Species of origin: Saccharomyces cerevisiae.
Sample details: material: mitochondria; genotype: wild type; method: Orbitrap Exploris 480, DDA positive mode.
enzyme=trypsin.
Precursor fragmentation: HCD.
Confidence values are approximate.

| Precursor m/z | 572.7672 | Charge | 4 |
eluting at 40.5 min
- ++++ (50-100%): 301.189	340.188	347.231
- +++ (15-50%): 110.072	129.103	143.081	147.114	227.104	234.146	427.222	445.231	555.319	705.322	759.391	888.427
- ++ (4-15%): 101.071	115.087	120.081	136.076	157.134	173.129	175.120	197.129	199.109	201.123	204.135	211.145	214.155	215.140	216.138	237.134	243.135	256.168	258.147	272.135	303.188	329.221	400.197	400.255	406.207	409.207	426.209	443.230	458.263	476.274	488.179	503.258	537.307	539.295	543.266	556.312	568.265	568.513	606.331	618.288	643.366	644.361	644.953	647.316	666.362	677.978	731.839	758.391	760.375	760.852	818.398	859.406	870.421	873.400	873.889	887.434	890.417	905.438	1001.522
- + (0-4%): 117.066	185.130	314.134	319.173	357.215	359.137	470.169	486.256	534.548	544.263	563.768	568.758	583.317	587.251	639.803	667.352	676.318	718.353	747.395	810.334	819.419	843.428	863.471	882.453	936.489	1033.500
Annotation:
101.071: Imm-Q
110.072: Imm-H
117.066: a2
136.076: Imm-Y
175.120: y1
258.147: b3
272.135: y5++
319.173: y3
329.221: a4
357.215: b4
406.207: y4
543.266: y5
568.265: parent-H2O++++
568.513: parent-NH3++++
568.758: parent-NH3++++ M+1
705.322: b21+++
731.839: b14++
873.400: b17++
Proposed sequence: SGLVLSLPHGYDGQGPEHSSGR and a calcium ion in place of two protons (+37.947 Da), position not fixed by the fragments, unlikely, 30%
Neutral mass: 2287.040 Da